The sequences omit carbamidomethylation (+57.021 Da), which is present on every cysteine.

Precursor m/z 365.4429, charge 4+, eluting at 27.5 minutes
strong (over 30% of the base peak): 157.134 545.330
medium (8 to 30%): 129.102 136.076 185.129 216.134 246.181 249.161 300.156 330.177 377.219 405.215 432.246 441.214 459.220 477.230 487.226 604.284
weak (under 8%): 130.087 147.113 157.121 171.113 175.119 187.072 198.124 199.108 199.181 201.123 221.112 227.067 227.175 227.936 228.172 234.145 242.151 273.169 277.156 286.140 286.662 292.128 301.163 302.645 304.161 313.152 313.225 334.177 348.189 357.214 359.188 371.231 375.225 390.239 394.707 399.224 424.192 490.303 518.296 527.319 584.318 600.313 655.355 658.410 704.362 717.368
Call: SGRADLAAIYHER
Match confidence: good, 90%
Next best: none
Modified residues: none
Molecular formula: C62H99N21O20
Backbone bonds with an ion: 9 of 12
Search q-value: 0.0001
Protein: Glycerophosphocholine cholinephosphodiesterase ENPP6 (Enpp6, Q8BGN3)
Residues: 179-191
Organism: Mus musculus
Residues whose order the peaks leave open: S1-R3, A4-D5
Peaks accounted for:
- 441.214: y3
- 604.284: y4
- 136.076: imm Y
- 487.226: b5
- 301.163: b3
- 359.188: y5²⁺
- 717.368: y5
- 221.112: y3²⁺
- 175.119: y1
- 302.645: y4²⁺
- 600.313: b6
- 394.707: y6²⁺
- 304.161: y2
- 273.169: a3
- 424.192: y3-NH3

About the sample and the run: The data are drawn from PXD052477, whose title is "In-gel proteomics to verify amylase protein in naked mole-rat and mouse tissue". Species in the dataset: Mus musculus and Heterocephalus glaber. The protease here was trypsin. Acquired on Orbitrap Exploris 480 with HCD.